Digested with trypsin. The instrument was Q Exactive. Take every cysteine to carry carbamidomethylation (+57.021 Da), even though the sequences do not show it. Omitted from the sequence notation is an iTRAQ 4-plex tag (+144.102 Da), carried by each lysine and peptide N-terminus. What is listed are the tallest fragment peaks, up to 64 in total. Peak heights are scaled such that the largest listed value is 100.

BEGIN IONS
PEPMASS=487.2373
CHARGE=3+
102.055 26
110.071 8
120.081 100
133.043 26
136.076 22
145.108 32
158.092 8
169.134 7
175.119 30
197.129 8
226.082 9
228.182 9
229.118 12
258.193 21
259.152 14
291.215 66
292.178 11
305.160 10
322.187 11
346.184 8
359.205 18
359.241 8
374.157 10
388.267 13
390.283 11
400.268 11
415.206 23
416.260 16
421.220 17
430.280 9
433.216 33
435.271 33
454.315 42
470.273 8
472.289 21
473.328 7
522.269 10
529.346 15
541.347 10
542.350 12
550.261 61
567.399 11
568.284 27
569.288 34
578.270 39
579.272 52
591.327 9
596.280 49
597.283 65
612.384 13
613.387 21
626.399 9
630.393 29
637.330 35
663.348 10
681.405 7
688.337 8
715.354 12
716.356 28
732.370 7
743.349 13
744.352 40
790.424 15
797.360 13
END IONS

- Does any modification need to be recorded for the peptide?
  Nope.

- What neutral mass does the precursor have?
  1458.690 Da = 3 × (m/z − 1.00728).

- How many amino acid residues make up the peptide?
  Residue count: 10.

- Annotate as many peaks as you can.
  175.119 is y1, 322.187 is y2, 435.271 is y3, 637.330 is y5, 797.360 is y6, 292.178 is b1, 421.220 is b2, 550.261 is b3, 663.348 is b4, 158.092 is y1-NH3, 305.160 is y2-NH3, 522.269 is a3, 102.055 is imm E, 120.081 is imm F, 133.043 is imm C(cam), 145.108 is whole tag

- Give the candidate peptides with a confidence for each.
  {"FEELCSDLFR": "near certain, 99%"}

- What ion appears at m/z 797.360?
  m/z 797.360 represents y6, namely the last 6 residues (CSDLFR), charge 1+.

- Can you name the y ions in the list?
  y1, y2, y3, y5 and y6.